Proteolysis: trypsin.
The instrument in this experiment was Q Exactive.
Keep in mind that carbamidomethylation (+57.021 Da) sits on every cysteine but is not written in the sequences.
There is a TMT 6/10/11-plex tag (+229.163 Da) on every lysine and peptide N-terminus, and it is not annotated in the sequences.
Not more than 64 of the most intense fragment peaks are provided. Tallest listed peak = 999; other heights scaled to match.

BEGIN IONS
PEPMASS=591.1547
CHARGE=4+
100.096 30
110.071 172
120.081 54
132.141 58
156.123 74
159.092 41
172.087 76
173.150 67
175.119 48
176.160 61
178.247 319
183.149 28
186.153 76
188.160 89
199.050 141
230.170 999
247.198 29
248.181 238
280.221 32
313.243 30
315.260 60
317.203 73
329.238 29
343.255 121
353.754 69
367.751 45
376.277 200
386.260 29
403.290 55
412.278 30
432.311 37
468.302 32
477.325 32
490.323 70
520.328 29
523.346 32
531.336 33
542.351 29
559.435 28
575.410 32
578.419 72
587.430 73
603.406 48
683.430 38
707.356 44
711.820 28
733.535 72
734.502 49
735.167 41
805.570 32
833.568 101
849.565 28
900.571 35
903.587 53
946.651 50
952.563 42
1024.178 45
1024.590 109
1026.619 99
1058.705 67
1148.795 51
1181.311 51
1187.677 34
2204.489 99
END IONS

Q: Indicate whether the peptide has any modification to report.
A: No.

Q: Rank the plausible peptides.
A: KFVIKPIDKK (near certain, 99%)

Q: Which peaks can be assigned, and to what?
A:
| m/z | ion |
|---|---|
| 120.081 | immonium F |
| 230.170 | intact tag |
| 367.751 | b2++ |
| 376.277 | y1 |
| 559.435 | a1 |
| 587.430 | b1 |
| 733.535 | y2 |
| 734.502 | b2 |
| 805.570 | a3 |
| 833.568 | b3 |
| 946.651 | b4 |
| 1058.705 | y5 |
| 1181.311 | precursor++ |

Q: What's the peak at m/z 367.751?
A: The identity of the m/z 367.751 peak is b2++: the first 2 residues (KF), charge 2+.